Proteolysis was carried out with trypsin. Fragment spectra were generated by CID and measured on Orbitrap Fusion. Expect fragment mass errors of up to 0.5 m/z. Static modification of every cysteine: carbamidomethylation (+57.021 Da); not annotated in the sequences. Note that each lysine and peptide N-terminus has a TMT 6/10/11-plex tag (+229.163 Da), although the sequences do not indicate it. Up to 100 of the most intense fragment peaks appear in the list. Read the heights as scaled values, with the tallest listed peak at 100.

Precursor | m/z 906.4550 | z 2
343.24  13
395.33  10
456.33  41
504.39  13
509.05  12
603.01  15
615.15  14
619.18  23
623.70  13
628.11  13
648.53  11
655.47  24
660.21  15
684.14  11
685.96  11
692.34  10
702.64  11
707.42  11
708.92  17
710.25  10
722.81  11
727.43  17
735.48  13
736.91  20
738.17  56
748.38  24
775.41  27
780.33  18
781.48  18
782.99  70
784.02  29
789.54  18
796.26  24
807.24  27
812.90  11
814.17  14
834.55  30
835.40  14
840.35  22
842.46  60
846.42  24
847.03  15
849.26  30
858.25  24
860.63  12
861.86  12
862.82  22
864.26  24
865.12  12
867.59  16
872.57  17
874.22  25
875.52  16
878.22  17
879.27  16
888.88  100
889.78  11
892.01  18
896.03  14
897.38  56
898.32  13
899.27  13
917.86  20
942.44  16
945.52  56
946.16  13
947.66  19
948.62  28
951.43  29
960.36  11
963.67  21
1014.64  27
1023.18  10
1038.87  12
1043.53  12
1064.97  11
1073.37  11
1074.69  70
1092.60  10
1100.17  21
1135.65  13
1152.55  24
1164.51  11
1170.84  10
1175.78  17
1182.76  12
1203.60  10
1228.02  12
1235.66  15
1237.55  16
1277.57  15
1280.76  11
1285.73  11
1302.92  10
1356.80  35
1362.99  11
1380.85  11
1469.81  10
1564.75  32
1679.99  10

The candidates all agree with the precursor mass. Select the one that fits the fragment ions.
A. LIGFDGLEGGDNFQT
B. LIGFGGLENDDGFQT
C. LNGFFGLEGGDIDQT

Answer A: LIGFDGLEGGDNFQT.

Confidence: almost certain, 99%
Matched peaks: 395.33 = y3 | 509.05 = y4 | 738.17 = y7 | 1152.55 = y11 | 1356.80 = y13 | 1469.81 = y14 | 343.24 = b1 | 456.33 = b2 | 660.21 = b4 | 775.41 = b5 | 945.52 = b7 | 1074.69 = b8 | 1564.75 = b13 | 1285.73 = b11-H2O | 897.38 = precursor-H2O^2